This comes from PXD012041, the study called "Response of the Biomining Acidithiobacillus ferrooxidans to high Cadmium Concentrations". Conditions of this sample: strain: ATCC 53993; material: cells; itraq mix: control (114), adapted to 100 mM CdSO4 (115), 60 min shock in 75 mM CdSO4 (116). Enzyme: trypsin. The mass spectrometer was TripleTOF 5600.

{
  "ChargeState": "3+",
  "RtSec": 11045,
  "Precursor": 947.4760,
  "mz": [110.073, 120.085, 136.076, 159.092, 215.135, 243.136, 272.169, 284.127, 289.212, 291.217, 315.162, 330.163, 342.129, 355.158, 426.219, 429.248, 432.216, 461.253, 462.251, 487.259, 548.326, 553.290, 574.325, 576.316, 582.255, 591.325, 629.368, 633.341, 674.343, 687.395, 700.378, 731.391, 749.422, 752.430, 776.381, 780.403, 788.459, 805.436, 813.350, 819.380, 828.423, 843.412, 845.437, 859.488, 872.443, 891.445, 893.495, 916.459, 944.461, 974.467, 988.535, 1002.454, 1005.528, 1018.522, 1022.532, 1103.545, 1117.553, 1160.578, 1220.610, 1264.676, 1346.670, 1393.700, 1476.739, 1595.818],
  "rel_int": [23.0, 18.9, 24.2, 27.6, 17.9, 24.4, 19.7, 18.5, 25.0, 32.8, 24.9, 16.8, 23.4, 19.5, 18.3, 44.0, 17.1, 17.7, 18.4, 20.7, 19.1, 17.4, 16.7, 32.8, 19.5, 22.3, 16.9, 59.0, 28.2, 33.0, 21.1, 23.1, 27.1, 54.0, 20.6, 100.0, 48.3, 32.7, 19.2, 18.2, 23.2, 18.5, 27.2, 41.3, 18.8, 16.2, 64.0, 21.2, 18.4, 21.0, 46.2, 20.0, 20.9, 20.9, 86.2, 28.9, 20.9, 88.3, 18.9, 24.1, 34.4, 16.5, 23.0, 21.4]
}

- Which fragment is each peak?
  y4: 461.253
y5: 574.325
y7: 788.459
y8: 859.488
y9: 988.535
y10: 1103.545
y11: 1160.578
y12: 1346.670
y17 2+: 974.467
b3: 429.248
b4: 576.316
b5: 633.341
b6: 780.403
b7: 893.495
b8: 1022.532
b10: 1264.676
b11: 1393.700
b8-NH3: 1005.528
b12-H2O: 1476.739
a4: 548.326
internal TI: 215.135
W immonium: 159.092

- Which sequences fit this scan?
  [+144.1021]-IGNFGFIELEETWGDEATIINTAR (very high)

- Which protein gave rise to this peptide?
  FAD-dependent thymidylate synthase (A4H96_00605, A0A179BQI3), residues 29 to 52 (shared; other genes: 1).

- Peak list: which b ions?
  b3, b4, b5, b6, b7, b8, b10 and b11.

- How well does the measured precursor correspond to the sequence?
  m/z calculated: 947.4790. Resulting error: -3.1 ppm.